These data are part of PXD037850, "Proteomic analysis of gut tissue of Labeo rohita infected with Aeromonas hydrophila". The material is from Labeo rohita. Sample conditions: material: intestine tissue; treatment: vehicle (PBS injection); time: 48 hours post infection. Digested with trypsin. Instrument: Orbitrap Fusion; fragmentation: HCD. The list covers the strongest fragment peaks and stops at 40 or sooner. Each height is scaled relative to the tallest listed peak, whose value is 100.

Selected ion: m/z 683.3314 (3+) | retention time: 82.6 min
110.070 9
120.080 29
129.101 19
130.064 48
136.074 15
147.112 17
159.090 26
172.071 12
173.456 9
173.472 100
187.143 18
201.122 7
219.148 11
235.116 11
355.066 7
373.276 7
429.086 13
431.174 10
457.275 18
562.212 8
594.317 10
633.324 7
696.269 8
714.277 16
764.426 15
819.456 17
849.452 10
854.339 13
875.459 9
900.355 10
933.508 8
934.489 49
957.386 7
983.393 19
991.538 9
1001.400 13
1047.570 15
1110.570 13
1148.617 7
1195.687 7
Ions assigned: 110.070 immonium H, 129.101 y1-H2O, 136.074 immonium Y, 147.112 y1, 159.090 immonium W, 187.143 y3^2+, 235.116 b2, 373.276 y3, 431.174 IDSD internal, 696.269 b6-H2O, 714.277 b6, 819.456 y7, 900.355 b7, 934.489 y8, 983.393 b8-H2O, 1001.400 b8, 1047.570 y9, 1148.617 y10
ID: HPNYDSWTIDSDIMLIK (confidence 99%)
Modified residues: none
Formula: C92H138N22O29S
Precursor error: +0.1 ppm
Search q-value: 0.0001
Observed mass: 2046.972 Da
Residues whose order the peaks leave open: H1-P2, N3-S6, S11-M14